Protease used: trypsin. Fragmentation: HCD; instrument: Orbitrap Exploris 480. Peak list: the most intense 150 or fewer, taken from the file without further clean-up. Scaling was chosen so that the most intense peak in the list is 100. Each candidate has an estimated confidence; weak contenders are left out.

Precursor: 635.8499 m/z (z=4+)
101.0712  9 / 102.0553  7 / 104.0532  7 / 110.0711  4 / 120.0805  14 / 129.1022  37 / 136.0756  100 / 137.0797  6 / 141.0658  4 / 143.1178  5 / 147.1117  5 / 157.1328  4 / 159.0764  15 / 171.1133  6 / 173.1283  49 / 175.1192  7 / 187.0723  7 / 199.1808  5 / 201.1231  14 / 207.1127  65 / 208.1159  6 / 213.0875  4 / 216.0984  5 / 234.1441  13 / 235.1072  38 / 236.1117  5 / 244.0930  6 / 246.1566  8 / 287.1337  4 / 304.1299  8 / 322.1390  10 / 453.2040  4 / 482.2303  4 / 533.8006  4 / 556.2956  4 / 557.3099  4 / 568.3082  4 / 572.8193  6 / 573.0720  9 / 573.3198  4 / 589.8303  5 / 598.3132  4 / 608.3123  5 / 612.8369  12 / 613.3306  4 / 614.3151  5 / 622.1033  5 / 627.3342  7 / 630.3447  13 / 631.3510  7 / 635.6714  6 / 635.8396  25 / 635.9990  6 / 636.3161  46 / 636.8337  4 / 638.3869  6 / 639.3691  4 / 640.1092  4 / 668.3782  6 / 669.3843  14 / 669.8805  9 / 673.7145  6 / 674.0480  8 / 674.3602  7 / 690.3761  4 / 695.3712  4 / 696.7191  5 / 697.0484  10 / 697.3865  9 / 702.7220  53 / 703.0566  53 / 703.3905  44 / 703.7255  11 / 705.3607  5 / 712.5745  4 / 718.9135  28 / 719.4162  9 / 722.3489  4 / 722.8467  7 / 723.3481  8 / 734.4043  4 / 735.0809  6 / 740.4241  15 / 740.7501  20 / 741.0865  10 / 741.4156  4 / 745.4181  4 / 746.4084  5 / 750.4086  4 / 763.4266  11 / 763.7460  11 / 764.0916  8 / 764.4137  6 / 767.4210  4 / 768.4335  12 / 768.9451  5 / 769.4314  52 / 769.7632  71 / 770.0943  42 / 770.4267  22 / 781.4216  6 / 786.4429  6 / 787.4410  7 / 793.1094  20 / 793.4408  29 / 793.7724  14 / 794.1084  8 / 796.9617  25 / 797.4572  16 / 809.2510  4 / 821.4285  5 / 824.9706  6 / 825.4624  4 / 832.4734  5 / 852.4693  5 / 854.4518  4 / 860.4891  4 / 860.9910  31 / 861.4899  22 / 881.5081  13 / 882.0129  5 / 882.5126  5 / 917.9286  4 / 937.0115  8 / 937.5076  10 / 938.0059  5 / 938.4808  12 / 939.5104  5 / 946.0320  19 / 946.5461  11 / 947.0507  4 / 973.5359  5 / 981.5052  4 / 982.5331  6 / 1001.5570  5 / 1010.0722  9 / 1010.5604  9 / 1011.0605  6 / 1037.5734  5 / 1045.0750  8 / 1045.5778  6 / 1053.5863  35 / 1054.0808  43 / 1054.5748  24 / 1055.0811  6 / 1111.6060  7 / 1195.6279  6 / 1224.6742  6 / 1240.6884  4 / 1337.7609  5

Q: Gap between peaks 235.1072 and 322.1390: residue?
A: The residue mass of serine (S) is 87.0320, which matches the gap of 87.0318.

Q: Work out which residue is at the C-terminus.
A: Lysine, i.e. K.

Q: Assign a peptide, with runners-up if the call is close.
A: YASISQEILRAIEKGNEYLKSK (prob. 0.99)

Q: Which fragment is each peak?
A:
ion	m/z
y1	147.1117
y2	234.1441
y5	638.3869
y6	767.4210
y8	938.4808
y9²⁺	533.8006
y10	1195.6279
y10²⁺	598.3132
y12²⁺	690.3761
y13²⁺	768.4335
y14²⁺	824.9706
y15²⁺	881.5081
y16²⁺	946.0320
y17²⁺	1010.0722
y17³⁺	673.7145
y18²⁺	1053.5863
y18³⁺	702.7220
y19³⁺	740.4241
y20³⁺	769.4314
y21³⁺	793.1094
b2	235.1072
b3	322.1390
y1-H2O	129.1022
y6-NH3	750.4086
y16-H2O²⁺	937.0115
y17-NH3²⁺	1001.5570
y18-NH3²⁺	1045.0750
b3-H2O	304.1299
b11-NH3²⁺	608.3123
a2	207.1127
internal-AS-H2O	141.0658
internal-AS	159.0764
internal-SI-CO	173.1283
internal-SI	201.1231
internal-SQ	216.0984
internal-NE	244.0930
Q immonium	101.0712
E immonium	102.0553
Y immonium	136.0756
Y immonium isotope	137.0797
a2 isotope	208.1159
b2 isotope	236.1117
y17³⁺ isotope	674.0480
y18³⁺ isotope	703.0566
y18³⁺ 2nd isotope	703.3905
y18³⁺ 3rd isotope	703.7255
y20³⁺ isotope	769.7632
y20³⁺ 2nd isotope	770.0943
y20³⁺ 3rd isotope	770.4267
y21³⁺ isotope	793.4408
y21³⁺ 2nd isotope	793.7724
y21³⁺ 3rd isotope	794.1084
y15²⁺ isotope	882.0129
y15²⁺ 2nd isotope	882.5126
y16-H2O²⁺ isotope	937.5076
y16-H2O²⁺ 2nd isotope	938.0059
y18-NH3²⁺ isotope	1045.5778
y18²⁺ isotope	1054.0808
y18²⁺ 2nd isotope	1054.5748
y18²⁺ 3rd isotope	1055.0811

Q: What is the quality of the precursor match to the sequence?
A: Using the theoretical m/z of 635.8484, one obtains an error of +2.3 ppm.

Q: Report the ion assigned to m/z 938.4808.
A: The peak at m/z 938.4808 belongs to y8, i.e. the last 8 residues (GNEYLKSK), charge 1+.

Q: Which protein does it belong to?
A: Cycloartenol synthase-like protein (Amuc_0525, B2UNZ3), residues 36 to 57.